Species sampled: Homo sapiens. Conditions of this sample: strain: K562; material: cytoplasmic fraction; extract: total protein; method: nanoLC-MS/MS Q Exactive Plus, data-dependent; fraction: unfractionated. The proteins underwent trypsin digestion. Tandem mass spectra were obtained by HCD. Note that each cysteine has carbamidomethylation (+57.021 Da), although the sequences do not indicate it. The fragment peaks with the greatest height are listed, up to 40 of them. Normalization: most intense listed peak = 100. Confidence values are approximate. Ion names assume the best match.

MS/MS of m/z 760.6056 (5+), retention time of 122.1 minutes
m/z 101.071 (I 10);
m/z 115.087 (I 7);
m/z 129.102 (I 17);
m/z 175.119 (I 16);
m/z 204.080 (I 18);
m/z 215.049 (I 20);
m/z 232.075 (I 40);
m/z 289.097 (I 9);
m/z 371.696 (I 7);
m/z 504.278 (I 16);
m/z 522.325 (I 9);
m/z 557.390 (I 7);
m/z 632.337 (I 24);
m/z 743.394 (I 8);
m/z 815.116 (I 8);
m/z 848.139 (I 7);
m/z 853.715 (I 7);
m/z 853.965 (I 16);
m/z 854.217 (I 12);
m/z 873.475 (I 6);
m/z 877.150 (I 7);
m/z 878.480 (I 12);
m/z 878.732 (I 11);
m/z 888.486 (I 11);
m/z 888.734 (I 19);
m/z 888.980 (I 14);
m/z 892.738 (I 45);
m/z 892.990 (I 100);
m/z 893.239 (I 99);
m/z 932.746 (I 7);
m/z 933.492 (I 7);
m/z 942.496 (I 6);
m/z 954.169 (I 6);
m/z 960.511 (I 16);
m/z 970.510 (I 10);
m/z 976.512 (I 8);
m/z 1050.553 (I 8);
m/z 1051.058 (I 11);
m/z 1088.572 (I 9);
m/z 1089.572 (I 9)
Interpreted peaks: 175.119 is y1, 504.278 is y4, 632.337 is y5, 873.475 is y7, 960.511 is y8, 1088.572 is y9, 1050.553 is y18²⁺, 232.075 is b2, 289.097 is b3, 371.696 is y6-H2O²⁺, 942.496 is y8-H2O, 204.080 is a2, 101.071 is Q immonium, 1051.058 is y18²⁺ M+1, 1089.572 is y9 M+1
Peptide call: ACGVSRPVIACSVTIKEGSQLKQQIQSIQQSIER
P(correct): 90%
Competing matches: n/a
Formula: C159H276N50O53S2; Calculated mass: 3797.9880 Da; Error: +0.9 ppm; Intensity explained: 30%; Cleavages seen: 9 of 33; Protein match: NHP2-like protein 1 (SNU13, P55769); Precursor neutral mass: 3797.992 Da; Residues whose order the peaks leave open: A1-C2, V4-K16, E17-I25, I28-Q29, S31-E33